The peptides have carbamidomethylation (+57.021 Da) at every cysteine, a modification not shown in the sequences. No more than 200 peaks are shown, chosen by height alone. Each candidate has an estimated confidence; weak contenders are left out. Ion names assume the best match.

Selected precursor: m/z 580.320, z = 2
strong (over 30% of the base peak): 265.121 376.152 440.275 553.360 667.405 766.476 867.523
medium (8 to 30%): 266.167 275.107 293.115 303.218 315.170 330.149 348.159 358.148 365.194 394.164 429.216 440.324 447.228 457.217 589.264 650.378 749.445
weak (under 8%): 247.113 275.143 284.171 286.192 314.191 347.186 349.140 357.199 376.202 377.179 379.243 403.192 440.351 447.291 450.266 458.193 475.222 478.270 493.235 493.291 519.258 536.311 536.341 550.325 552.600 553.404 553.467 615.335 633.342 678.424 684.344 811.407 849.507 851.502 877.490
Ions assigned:
| m/z | ion |
|---|---|
| 303.218 | y2 |
| 440.275 | y3 |
| 553.360 | y4 |
| 667.405 | y5 |
| 766.476 | y6 |
| 867.523 | y7 |
| 293.115 | b2 |
| 394.164 | b3 |
| 493.235 | b4 |
| 429.216 | b7++ |
| 286.192 | y2-NH3 |
| 536.341 | y4-NH3 |
| 650.378 | y5-NH3 |
| 749.445 | y6-NH3 |
| 849.507 | y7-H2O |
| 275.107 | b2-H2O |
| 376.152 | b3-H2O |
| 475.222 | b4-H2O |
| 589.264 | b5-H2O |
| 265.121 | a2 |
| 315.170 | int TVN |
| 365.194 | int NLH |
| 493.291 | int NLHK |
Top candidate: EYTVNLHKR, 99%
Chemical formula: C51H82N16O15 | Calculated monoisotopic mass: 1158.6146 Da | Bonds covered: 6 of 8

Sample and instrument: Sample origin: Hordeum vulgare. Conditions of this sample: strain: Morex. Protein cleavage by trypsin. Spectra from maXis.